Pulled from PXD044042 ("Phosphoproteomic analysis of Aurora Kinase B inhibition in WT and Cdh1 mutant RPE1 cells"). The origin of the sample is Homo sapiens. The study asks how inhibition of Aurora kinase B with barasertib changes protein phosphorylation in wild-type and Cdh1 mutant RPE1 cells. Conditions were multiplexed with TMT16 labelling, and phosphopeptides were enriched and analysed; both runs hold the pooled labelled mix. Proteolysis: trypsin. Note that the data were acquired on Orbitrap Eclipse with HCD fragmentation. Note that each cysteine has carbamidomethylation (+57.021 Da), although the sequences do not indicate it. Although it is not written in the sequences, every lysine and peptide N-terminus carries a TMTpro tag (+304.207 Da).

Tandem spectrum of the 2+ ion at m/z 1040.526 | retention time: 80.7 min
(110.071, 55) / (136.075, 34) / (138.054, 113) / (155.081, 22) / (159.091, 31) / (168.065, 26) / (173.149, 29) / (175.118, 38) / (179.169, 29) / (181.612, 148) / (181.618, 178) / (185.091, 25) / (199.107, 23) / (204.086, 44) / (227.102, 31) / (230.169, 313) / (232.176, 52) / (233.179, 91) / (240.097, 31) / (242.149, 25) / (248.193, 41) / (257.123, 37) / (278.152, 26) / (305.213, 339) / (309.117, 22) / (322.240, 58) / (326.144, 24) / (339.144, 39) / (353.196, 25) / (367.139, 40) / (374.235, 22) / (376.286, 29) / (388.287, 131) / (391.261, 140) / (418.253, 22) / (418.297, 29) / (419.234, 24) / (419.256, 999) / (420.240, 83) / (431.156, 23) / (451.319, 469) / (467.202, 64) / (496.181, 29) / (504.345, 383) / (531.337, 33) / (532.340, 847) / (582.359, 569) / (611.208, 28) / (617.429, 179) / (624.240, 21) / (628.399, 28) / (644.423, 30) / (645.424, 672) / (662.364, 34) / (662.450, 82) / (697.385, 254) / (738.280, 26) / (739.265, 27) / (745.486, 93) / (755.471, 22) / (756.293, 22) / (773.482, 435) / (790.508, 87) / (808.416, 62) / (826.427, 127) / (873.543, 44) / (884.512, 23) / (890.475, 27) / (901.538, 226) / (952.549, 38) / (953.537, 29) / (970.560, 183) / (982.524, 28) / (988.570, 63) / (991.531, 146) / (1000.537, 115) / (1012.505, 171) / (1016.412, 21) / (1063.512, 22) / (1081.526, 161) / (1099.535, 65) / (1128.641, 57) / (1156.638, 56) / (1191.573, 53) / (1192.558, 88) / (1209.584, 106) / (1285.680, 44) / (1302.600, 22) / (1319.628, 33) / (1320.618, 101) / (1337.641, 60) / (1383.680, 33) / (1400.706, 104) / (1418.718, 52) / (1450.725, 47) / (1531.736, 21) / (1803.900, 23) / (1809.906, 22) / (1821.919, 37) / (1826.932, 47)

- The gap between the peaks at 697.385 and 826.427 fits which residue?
  The spacing of 129.042 matches glutamate (E), whose residue mass is 129.043.

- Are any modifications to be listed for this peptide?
  Yes, modified as follows: phosphorylation on S6.

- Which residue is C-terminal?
  Lysine (K).

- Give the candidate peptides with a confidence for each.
  NLLQQS(+79.97)WEDMK (prob. 99%)

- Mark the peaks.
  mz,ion
451.319,y1
582.359,y2
697.385,y3
826.427,y4
1012.505,y5
419.256,b1
532.340,b2
645.424,b3
773.482,b4
901.538,b5
808.416,y4-H2O
1081.526,y6-H3PO4
1209.584,y7-H3PO4
1337.641,y8-H3PO4
1450.725,y9-H3PO4
628.399,b3-NH3
755.471,b4-H2O
884.512,b5-NH3
970.560,b6-H3PO4
1156.638,b7-H3PO4
1285.680,b8-H3PO4
1400.706,b9-H3PO4
1531.736,b10-H3PO4
391.261,a1
504.345,a2
617.429,a3
745.486,a4
873.543,a5
991.531,prec-H3PO4 2+
242.149,int. LQ
257.123,int. QQ
431.156,int. WED
159.091,imm. W
305.213,tag ion